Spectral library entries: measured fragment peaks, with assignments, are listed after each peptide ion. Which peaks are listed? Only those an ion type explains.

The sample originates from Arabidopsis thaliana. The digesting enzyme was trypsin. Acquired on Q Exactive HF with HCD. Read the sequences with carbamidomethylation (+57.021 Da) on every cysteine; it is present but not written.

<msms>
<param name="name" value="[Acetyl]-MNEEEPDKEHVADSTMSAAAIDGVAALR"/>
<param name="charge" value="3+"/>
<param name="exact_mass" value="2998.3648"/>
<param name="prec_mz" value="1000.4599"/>
<moz>175.120 229.118 244.092 288.102 359.243 373.135 417.143 546.187 586.366 641.259 701.390 814.483 885.527 943.398 956.551 1015.416 1027.588 1114.617 1163.077 1245.650 1346.710 1413.665 1548.750</moz>
<ab>24 24 25 25 14 15 50 57 70 28 62 31 88 18 72 100 69 80 23 24 19 29 20</ab>
<assignment>"y1" "int(ID)" "int(NE)" "b2" "y3" "int(NEE)" "b3" "b4" "y6" "b10++" "y7" "y8" "y9" "b16++" "y10" "b8" "y11" "y12" "y23++" "y13" "y14" "y27++" "y16"</assignment>
</msms>
Reliability: 99%

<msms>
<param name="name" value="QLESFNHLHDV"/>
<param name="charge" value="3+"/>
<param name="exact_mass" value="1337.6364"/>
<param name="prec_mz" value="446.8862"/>
<moz>101.071 102.055 110.072 118.087 120.081 189.087 199.072 214.154 215.103 215.139 217.082 223.156 224.140 225.123 233.113 242.149 243.134 251.150 252.111 253.093 310.663 353.181 365.193 366.177 367.682 370.170 388.208 419.697 440.212 440.884 441.216 458.216 476.230 483.257 484.732 486.207 540.249 544.772 549.255 587.277 602.281 602.778 611.290 620.314 701.327 734.361 838.387 951.469 952.460 968.466</moz>
<ab>13 54 100 19 60 4 11 33 14 6 5 4 30 39 68 5 4 32 4 26 5 16 12 7 11 56 3 15 19 20 30 3 5 24 46 4 42 4 24 5 13 16 5 29 17 23 14 16 5 4</ab>
<assignment>"a1" "E immonium" "H immonium" "y1" "F immonium" "int(ES-CO)" "int(ES-H2O)" "a2" "y2-H2O" "int(LE-CO)" "int(ES)" "int(HL-CO)" "b2-H2O" "b2-NH3" "y2" "b2" "int(LE)" "int(HL)" "int(NH)" "int(HD)" "y5++" "b3-H2O" "int(NHL)" "int(LHD)" "y6++" "y3" "int(HLH)" "b7-H2O++" "b4-H2O" "parent-H2O+++" "y7++" "b4" "b8-H2O++" "y4" "y8++" "int(SFNH)" "y9-H2O++" "b9-H2O++" "y9++" "b5-H2O" "b10-H2O++" "b10-NH3++" "b10++" "y5" "b6-H2O" "y6" "b7-H2O" "b8-H2O" "b8-NH3" "y8"</assignment>
</msms>
Reliability: 99%

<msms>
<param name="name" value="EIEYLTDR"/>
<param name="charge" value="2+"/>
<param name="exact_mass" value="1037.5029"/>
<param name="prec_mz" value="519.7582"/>
<moz>102.055 136.076 158.092 175.119 215.139 225.123 243.134 290.146 354.165 372.174 391.193 504.278 517.232 667.343 778.374 796.384</moz>
<ab>39 74 4 55 100 30 21 15 24 3 69 73 4 64 15 70</ab>
<assignment>"a1" "Y immonium" "y1-NH3" "y1" "a2" "b2-H2O" "b2" "y2" "b3-H2O" "b3" "y3" "y4" "b4-H2O" "y5" "y6-H2O" "y6"</assignment>
</msms>
Reliability: 99%

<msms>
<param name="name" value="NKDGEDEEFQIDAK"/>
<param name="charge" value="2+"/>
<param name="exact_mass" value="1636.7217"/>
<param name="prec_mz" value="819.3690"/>
<moz>129.102 130.086 147.112 218.150 225.135 226.118 243.145 333.177 340.160 341.146 358.172 446.261 544.235 574.315 659.265 721.390 762.346 788.312 810.361 810.854 850.434 917.356 979.477 1064.423 1094.497 1192.470 1223.539 1280.562 1305.556 1395.589 1420.590</moz>
<ab>100 16 30 99 6 64 55 67 17 7 52 31 20 14 18 22 20 5 19 52 9 7 17 7 34 6 7 52 8 91 22</ab>
<assignment>"y1-H2O" "y1-NH3" "y1" "y2" "b2-H2O" "b2-NH3" "b2" "y3" "b3-H2O" "b3-NH3" "b3" "y4" "b5" "y5" "b6" "y6" "y13++" "b7" "parent-H2O++" "parent-NH3++" "y7" "b8" "y8" "b9" "y9" "b10" "y10" "y11" "b11" "y12" "b12"</assignment>
</msms>
Reliability: 99%

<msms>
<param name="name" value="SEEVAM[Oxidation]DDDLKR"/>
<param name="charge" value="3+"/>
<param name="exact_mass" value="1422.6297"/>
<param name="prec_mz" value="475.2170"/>
<moz>102.055 143.118 171.112 175.119 189.087 199.072 201.124 208.653 217.082 219.079 229.119 231.098 241.082 259.093 263.068 266.165 282.145 300.157 303.212 323.682 328.113 334.107 346.124 381.191 416.298 422.712 454.712 458.231 481.220 490.229 507.764 531.324 539.764 572.286 595.280 604.277 646.348 743.371 761.380 908.407 915.453 979.454</moz>
<ab>8 3 3 21 100 3 33 8 68 3 12 2 4 3 2 2 7 3 11 3 4 2 22 6 12 10 30 35 2 60 4 10 16 3 19 12 13 2 39 14 16 17</ab>
<assignment>"E immonium" "int(VA-CO)" "int(VA)" "y1" "a2" "b2-H2O" "int(EV-CO)" "y3++" "b2" "int(AM[Oxidation])" "int(EV)" "int(EE-CO)" "int(EE-H2O)" "int(EE)" "int(M[Oxidation]D)" "y4++" "int(EVA-H2O)" "int(EVA)" "y2" "y5++" "b3-H2O" "int(AM[Oxidation]D)" "b3" "y6++" "y3" "y7-CH4SO++" "y7++" "y8-CH4SO++" "y8-H2O++" "y8++" "y9-CH4SO++" "y4" "y9++" "y10-CH4SO++" "y10-H2O++" "y10++" "y5" "y6-H2O" "y6" "y7" "y8-CH4SO" "y8"</assignment>
</msms>
Reliability: 99%